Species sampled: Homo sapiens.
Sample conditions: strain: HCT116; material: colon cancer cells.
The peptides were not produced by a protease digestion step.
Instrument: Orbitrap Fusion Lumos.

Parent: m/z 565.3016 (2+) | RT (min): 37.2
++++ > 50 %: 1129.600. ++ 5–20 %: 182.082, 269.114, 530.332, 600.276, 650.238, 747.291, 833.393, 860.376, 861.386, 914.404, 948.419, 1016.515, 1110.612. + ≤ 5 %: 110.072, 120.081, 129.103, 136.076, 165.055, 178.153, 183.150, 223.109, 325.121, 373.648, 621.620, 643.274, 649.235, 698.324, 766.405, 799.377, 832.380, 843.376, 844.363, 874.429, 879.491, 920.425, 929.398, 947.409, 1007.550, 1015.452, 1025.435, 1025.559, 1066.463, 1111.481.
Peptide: VRDNDIREL [0.45] or LVFLGM(ox)ALSY [0.20] or something else [0.35]
Observed mass: 1128.589 Da
Fragment ions under the best match: y4 = 530.33, y7 = 874.43, b5 = 600.28, prec = 1129.60